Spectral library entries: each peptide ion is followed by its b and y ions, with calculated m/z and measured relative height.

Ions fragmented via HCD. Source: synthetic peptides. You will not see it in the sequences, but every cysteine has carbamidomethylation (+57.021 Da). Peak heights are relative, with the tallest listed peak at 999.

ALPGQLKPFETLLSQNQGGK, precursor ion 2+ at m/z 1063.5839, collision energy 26
261.156, 62 (y3); 389.214, 31 (y4); 467.261, 94 (b5); 503.257, 62 (y5); 580.345, 125 (b6); 708.440, 62 (b7)
718.348, 125 (y7); 831.432, 31 (y8); 971.523, 999 (y18 2+); 1045.564, 62 (y10); 1408.820, 31 (b13); 1418.727, 437 (y13)
1546.822, 62 (y14)

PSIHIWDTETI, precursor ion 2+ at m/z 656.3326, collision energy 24
132.102, 260 (y1); 233.150, 829 (y2); 362.192, 60 (y3); 435.235, 210 (b4); 463.240, 50 (y4); 475.740, 100 (b8 2+)
540.261, 480 (b9 2+); 548.319, 390 (b5); 578.267, 60 (y5); 590.785, 999 (b10 2+); 734.398, 210 (b6); 764.346, 160 (y6)
849.425, 180 (b7); 950.473, 170 (b8); 1079.516, 849 (b9); 1180.563, 290 (b10)

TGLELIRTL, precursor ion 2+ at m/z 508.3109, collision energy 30
132.102, 10 (y1); 159.076, 240 (b2); 233.150, 40 (y2); 272.160, 240 (b3); 308.213, 10 (y5 2+); 389.251, 270 (y3)
392.240, 20 (b7 2+); 401.203, 180 (b4); 429.276, 40 (y7 2+); 442.764, 20 (b8 2+); 502.335, 539 (y4); 514.287, 70 (b5)
615.419, 809 (y5); 744.461, 999 (y6); 783.472, 50 (b7); 857.545, 190 (y7); 884.520, 10 (b8); 914.567, 160 (y8)